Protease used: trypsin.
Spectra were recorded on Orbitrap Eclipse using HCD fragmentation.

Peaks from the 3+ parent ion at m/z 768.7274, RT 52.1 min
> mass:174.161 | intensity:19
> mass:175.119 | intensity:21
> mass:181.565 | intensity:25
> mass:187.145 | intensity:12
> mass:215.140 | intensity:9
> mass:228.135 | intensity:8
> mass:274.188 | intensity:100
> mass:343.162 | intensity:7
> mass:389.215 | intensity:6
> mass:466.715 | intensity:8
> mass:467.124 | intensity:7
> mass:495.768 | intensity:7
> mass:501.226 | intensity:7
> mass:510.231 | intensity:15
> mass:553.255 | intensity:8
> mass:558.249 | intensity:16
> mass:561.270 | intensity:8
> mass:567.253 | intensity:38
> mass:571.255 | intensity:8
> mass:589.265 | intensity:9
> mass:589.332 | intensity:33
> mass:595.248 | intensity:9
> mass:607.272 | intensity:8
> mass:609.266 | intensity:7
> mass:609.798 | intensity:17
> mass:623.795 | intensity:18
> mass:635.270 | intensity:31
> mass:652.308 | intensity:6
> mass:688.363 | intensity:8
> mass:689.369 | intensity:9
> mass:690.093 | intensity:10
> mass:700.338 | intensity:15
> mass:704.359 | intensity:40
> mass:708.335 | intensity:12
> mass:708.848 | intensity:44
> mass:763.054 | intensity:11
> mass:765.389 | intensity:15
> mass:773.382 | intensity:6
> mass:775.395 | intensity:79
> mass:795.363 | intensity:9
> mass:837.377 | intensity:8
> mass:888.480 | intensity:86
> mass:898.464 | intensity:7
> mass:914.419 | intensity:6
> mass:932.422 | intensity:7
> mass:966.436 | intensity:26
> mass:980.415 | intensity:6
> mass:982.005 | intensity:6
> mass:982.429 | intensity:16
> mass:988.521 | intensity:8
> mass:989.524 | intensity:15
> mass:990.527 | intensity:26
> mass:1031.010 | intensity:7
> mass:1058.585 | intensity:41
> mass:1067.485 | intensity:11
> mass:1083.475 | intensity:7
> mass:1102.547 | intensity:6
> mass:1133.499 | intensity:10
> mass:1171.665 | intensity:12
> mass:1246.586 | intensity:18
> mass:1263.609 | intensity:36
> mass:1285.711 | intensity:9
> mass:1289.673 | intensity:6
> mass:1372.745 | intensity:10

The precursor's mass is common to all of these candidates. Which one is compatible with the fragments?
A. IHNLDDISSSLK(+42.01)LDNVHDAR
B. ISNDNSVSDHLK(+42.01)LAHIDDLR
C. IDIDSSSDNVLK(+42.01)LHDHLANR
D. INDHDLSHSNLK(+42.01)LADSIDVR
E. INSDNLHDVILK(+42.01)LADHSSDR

Candidate D.

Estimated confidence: 99%
Interpreted peaks:
* 175.119 = y1
* 228.135 = b2
* 274.188 = y2
* 343.162 = b3
* 389.215 = y3
* 466.715 = b8²⁺
* 501.226 = b9-H2O²⁺
* 510.231 = b9²⁺
* 558.249 = b10-H2O²⁺
* 567.253 = b10²⁺
* 589.332 = y5
* 595.248 = b5
* 623.795 = b11²⁺
* 700.338 = b12-NH3²⁺
* 704.359 = y6
* 708.335 = b6
* 708.848 = b12²⁺
* 763.054 = precursor-NH3³⁺
* 765.389 = b13²⁺
* 775.395 = y7
* 795.363 = b7
* 888.480 = y8
* 914.419 = b8-H2O
* 932.422 = b8
* 1058.585 = y9
* 1133.499 = b10
* 1171.665 = y10
* 1246.586 = b11
* 1285.711 = y11
* 1372.745 = y12